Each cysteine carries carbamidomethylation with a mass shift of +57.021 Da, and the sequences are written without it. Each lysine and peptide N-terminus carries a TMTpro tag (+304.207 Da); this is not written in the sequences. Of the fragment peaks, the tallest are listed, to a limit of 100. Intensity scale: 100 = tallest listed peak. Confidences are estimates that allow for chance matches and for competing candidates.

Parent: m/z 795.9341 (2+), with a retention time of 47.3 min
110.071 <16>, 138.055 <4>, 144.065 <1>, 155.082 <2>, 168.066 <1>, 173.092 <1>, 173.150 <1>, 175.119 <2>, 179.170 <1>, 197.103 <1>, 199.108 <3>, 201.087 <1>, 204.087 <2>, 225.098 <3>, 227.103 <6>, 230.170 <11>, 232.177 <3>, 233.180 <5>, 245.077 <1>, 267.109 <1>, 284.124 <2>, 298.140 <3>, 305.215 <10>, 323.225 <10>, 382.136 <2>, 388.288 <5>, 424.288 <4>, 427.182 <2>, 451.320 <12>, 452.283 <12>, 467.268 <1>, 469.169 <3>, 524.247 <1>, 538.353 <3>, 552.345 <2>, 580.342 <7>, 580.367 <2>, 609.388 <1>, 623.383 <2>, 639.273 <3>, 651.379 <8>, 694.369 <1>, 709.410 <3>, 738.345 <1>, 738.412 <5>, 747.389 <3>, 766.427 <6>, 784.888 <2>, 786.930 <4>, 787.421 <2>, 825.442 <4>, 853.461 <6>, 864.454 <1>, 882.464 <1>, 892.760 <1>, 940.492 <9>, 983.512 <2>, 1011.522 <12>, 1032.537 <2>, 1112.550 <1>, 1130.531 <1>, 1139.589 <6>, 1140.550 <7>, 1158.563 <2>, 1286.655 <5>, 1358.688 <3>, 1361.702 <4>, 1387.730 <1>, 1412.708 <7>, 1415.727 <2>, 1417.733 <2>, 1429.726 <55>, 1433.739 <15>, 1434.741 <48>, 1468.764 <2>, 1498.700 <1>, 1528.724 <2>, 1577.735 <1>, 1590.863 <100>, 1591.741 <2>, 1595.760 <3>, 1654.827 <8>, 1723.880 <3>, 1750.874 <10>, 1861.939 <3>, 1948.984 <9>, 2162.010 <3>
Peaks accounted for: y1 at 451.320 | y2 at 580.367 | y3 at 709.410 | y4 at 766.427 | y5 at 853.461 | y6 at 940.492 | y8 at 1139.589 | b1 at 452.283 | b2 at 580.342 | b3 at 651.379 | b4 at 738.412 | b5 at 825.442 | b6 at 882.464 | b8 at 1140.550 | b6-H2O at 864.454 | a1 at 424.288 | a2 at 552.345 | a3 at 623.383 | a8 at 1112.550 | prec-H2O++ at 786.930 | prec-NH3++ at 787.421 | prec at 1590.863 | whole tag at 305.215
Top hit: FQASSGEEK [confident, 99%]
Molecular formula: C57[13C]14H113N13[15N]4O23
Backbone bonds with an ion: 8 of 8
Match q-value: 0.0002
Organism: Rattus norvegicus
Measured neutral mass: 1589.854 Da
Residues the ladder does not order: none

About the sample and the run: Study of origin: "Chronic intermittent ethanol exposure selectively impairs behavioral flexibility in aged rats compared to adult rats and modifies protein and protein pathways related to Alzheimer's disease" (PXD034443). Sample source (organism): Rattus norvegicus. Recorded for this sample: material: hippocampus; time: young adult (8 weeks old at start); tmt mix: ethanol gavage and water gavage rats; fraction: 1. The protease used was trypsin. Spectra from Q Exactive HF.